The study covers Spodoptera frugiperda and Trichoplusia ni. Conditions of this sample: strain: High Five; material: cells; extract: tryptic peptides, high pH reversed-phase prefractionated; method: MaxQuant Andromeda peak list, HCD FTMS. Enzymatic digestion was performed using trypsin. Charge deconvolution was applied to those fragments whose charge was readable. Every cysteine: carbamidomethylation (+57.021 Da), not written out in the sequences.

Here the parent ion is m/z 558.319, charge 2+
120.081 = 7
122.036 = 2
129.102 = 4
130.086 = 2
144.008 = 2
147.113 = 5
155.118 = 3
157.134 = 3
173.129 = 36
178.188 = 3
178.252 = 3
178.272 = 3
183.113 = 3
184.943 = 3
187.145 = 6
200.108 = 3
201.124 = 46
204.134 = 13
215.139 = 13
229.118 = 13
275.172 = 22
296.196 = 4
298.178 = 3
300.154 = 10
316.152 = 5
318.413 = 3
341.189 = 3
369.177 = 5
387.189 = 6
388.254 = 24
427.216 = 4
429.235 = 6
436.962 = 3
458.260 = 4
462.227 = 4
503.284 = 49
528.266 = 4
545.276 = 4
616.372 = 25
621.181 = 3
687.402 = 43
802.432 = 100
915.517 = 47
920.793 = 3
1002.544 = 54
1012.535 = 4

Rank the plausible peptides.
- LSIDALN(+0.98)LAGK	99%

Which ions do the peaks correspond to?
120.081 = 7 [?]
122.036 = 2 [?]
129.102 = 4 [y1-18]
130.086 = 2 [y1-17]
144.008 = 2 [?]
147.113 = 5 [y1]
155.118 = 3 [?]
157.134 = 3 [?]
173.129 = 36 [a2]
178.188 = 3 [?]
178.252 = 3 [?]
178.272 = 3 [?]
183.113 = 3 [b2-18]
184.943 = 3 [?]
187.145 = 6 [?]
200.108 = 3 [?]
201.124 = 46 [b2]
204.134 = 13 [y2]
215.139 = 13 [?]
229.118 = 13 [internal-ID]
275.172 = 22 [y3]
296.196 = 4 [b3-18]
298.178 = 3 [?]
300.154 = 10 [internal-IDA]
316.152 = 5 [internal-SID]
318.413 = 3 [?]
341.189 = 3 [?]
369.177 = 5 [?]
387.189 = 6 [internal-SIDA]
388.254 = 24 [y4]
427.216 = 4 [?]
429.235 = 6 [b4]
436.962 = 3 [?]
458.260 = 4 [y9(2+)]
462.227 = 4 [?]
503.284 = 49 [y5]
528.266 = 4 [?]
545.276 = 4 [?]
616.372 = 25 [y6]
621.181 = 3 [?]
687.402 = 43 [y7]
802.432 = 100 [y8]
915.517 = 47 [y9]
920.793 = 3 [?]
1002.544 = 54 [y10]
1012.535 = 4 [?]

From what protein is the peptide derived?
Phosphoglycerate kinase (LOC118262502, A0A0K2CTV7, Spodoptera frugiperda), residues 6 to 16; it is shared, with other genes numbering 1.

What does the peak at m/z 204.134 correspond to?
m/z 204.134 is y2: the last 2 residues (GK), charge 1+.

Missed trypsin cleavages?
No.